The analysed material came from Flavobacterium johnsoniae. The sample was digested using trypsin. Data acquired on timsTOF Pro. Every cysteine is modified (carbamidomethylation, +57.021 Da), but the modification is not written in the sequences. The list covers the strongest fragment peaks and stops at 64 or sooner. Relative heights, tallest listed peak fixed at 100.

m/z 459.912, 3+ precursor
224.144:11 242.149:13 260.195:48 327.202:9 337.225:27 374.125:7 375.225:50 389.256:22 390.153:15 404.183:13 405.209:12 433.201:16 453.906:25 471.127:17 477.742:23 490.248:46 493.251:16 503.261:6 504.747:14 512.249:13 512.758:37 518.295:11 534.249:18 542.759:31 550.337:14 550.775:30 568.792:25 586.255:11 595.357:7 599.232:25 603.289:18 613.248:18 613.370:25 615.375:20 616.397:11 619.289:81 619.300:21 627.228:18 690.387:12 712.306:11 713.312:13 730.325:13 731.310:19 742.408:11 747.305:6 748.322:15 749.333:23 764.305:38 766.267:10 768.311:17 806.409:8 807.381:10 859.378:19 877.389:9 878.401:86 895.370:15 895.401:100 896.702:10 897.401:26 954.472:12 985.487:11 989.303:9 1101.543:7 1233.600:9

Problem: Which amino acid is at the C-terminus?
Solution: Lysine, K.

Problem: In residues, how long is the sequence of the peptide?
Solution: A total of 11 residues.

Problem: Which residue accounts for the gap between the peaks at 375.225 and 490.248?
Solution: The gap amounts to 115.023; the matching residue is aspartate (D) at residue mass 115.027.

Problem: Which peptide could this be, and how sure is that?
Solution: QILKFEEDDLK
Match probability: 99%

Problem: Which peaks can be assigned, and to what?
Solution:
b2: 242.149
y2: 260.195
b3-18: 337.225
y3: 375.225
internal-KFE: 405.209
parent-18(3+): 453.906
y4: 490.248
b8-18(2+): 493.251
y8(2+): 512.249
internal-LKFE: 518.295
internal-KFEE: 534.249
y9(2+): 568.792
b5-17: 613.370
y5: 619.289
y6-18: 730.325
y6-17: 731.310
b6-17: 742.408
y6: 748.322
y7-18: 877.389
y7: 895.401
b8-18: 985.487

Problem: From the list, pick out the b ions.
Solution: b2.

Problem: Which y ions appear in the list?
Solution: y2, y3, y4, y5, y6, y7, y8 and y9.

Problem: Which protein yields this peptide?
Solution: Outer membrane protein beta-barrel domain-containing protein (SAMN05444388_101116, A0A1M5FVW5), residues 282 to 292.

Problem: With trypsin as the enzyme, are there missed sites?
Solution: 1 in total, after K4.